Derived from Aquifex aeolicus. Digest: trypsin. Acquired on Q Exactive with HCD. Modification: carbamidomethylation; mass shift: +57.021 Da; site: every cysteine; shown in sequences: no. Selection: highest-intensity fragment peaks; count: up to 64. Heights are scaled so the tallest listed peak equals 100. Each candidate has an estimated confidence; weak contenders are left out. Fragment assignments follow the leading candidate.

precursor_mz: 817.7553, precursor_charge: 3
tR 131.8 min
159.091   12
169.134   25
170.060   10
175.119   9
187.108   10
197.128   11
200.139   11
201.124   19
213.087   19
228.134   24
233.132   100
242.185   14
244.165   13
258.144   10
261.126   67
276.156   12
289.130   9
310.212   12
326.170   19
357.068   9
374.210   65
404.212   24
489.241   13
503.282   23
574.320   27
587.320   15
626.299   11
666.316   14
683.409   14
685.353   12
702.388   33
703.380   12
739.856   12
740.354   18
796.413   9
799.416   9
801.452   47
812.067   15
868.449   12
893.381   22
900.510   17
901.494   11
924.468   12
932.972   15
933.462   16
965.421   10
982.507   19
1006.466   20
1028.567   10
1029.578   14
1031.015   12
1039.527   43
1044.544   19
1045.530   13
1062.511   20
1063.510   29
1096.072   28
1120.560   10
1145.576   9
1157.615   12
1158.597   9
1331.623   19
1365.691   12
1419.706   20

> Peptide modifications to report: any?
Yes, it carries oxidation on M1.

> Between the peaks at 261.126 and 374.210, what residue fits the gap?
The match is leucine or isoleucine (L/I): gap 113.084, residue mass 113.084.

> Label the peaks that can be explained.
276.156  y2 +EK
404.212  y3 +Q
503.282  y4 +V
574.320  y5 +A
702.388  y6 +Q
801.452  y7 +V
900.510  y8 +V
1028.567  y9 +Q
1157.615  y10 +E
1419.706  y12 +DF
868.449  y15^2+ +STK
932.972  y16^2+ +E
982.507  y17^2+ +V
1039.527  y18^2+ +N
1096.072  y19^2+ +I
261.126  b2 +M[Oxidation]L
374.210  b3 +I
587.320  b5 +NV
258.144  y2-18
685.353  y6-17
924.468  y16-17^2+
1031.015  y18-17^2+
197.128  b2-64
310.212  b3-64
233.132  a2
812.067  precursor-17^3+
200.139  internal IN-28
228.134  internal IN

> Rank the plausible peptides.
M[Oxidation]LINVESTKDFEQVVQAVQEK
Estimated confidence: very strong

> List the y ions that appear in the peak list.
y2, y3, y4, y5, y6, y7, y8, y9, y10, y12, y15, y16, y17, y18 and y19.